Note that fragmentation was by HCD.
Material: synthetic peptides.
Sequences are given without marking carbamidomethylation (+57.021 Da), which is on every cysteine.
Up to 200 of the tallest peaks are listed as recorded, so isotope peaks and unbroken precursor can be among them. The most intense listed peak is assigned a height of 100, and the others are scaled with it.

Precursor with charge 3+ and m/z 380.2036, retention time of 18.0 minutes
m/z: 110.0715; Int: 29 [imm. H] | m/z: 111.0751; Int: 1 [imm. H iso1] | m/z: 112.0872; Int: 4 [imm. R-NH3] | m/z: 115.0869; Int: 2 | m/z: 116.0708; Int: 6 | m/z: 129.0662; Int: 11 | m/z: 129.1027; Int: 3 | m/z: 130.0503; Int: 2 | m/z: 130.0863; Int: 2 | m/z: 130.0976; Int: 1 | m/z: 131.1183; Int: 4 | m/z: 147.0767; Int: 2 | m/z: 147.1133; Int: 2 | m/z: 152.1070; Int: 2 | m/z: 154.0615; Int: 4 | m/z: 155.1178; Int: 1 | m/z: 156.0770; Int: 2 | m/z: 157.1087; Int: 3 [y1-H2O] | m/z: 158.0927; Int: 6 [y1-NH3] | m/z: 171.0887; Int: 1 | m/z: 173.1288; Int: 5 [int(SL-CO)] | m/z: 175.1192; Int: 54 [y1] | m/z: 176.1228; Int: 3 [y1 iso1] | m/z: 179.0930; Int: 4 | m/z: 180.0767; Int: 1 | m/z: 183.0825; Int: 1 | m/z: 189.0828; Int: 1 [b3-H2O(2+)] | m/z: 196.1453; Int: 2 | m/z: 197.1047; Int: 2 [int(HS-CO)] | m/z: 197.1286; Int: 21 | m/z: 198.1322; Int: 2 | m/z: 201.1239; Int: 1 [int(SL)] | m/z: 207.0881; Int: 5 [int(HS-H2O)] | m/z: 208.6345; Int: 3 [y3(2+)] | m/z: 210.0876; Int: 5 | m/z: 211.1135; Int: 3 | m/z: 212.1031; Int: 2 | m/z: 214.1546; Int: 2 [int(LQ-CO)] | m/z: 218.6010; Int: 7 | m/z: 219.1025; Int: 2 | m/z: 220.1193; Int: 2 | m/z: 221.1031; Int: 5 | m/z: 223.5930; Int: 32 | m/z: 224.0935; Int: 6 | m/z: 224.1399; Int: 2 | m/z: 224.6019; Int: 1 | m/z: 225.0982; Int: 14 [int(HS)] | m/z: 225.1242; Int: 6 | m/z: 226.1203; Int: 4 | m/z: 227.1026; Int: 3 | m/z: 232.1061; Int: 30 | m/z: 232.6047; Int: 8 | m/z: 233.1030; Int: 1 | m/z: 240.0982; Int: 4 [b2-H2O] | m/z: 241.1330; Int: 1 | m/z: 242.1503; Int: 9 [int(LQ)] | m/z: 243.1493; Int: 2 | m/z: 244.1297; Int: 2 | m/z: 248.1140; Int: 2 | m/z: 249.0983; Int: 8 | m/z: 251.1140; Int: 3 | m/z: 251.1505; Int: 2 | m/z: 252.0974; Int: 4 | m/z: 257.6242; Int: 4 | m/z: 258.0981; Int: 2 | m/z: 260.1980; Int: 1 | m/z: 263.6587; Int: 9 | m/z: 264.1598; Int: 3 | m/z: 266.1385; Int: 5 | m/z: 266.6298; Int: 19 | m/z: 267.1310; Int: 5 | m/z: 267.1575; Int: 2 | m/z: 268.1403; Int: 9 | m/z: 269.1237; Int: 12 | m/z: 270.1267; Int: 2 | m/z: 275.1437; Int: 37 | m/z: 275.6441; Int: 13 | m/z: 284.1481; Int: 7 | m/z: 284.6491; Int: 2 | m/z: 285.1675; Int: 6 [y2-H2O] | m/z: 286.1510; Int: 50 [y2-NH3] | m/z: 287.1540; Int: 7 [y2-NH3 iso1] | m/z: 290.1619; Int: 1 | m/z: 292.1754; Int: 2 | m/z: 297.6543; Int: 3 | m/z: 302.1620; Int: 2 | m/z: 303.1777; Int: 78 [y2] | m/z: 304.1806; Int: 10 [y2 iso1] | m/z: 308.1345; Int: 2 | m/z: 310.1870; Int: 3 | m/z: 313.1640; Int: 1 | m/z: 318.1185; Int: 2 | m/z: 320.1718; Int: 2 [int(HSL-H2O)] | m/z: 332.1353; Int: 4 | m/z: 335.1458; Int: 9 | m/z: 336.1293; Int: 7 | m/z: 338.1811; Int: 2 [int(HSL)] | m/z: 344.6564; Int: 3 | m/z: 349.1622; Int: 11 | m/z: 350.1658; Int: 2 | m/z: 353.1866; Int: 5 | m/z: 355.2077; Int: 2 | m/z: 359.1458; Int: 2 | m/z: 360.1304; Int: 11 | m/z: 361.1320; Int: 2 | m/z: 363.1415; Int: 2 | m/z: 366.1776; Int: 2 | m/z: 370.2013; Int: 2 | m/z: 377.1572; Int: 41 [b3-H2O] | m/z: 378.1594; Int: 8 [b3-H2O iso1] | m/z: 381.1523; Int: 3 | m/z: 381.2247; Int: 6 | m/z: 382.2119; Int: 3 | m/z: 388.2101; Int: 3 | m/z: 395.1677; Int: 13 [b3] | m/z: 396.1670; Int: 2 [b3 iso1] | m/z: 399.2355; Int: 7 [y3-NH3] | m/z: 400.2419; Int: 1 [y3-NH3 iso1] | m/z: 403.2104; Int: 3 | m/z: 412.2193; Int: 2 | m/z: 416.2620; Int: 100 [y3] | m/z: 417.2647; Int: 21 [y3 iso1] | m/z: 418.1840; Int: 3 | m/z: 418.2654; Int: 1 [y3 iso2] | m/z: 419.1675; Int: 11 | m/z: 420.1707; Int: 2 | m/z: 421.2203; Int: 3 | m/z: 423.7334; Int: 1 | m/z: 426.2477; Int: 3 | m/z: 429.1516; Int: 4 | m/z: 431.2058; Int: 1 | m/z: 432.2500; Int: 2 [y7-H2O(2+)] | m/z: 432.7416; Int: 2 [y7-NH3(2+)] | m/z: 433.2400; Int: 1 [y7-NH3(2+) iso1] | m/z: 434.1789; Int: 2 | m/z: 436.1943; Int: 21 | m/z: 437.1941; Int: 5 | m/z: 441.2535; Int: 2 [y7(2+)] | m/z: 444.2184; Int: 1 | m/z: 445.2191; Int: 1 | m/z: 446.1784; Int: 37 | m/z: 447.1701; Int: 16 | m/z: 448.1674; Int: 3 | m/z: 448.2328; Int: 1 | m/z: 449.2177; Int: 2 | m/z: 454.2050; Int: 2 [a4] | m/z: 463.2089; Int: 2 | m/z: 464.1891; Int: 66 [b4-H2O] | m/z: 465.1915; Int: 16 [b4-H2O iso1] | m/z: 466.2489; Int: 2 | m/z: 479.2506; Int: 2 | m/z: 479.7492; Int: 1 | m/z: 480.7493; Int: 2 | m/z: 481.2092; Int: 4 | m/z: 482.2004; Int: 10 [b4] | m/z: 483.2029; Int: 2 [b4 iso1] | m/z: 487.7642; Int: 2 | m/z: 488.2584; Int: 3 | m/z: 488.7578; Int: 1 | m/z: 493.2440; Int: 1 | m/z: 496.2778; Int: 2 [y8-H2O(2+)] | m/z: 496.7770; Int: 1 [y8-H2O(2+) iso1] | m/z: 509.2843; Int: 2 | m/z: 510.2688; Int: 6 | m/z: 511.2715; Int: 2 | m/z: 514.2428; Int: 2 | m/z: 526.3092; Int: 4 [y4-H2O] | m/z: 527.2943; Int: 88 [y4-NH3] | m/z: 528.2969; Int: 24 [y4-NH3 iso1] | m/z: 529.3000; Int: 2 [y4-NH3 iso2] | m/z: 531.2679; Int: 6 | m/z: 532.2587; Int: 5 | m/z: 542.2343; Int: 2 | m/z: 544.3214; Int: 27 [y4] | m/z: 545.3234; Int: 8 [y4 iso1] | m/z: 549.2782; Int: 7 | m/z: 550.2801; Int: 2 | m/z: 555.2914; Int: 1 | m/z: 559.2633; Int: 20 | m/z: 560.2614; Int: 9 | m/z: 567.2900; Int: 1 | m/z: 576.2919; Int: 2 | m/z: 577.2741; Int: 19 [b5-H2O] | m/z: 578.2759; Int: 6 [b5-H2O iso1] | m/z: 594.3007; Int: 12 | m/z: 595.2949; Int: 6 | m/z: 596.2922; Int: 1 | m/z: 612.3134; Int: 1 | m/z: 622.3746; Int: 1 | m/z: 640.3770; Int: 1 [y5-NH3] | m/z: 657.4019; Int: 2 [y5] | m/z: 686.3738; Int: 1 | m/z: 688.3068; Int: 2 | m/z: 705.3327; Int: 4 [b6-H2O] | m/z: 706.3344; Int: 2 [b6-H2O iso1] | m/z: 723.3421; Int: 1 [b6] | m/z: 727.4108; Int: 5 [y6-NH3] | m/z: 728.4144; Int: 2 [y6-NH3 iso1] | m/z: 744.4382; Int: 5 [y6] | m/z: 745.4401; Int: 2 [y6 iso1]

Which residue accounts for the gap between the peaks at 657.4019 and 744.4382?
A residue mass of 87.0320, that of serine (S), matches the observed gap of 87.0363.

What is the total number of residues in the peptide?
9 residues.

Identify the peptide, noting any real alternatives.
EQHSLQLQR
Estimated probability: 99%

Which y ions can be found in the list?
y1, y2, y3, y4, y5, y6 and y7.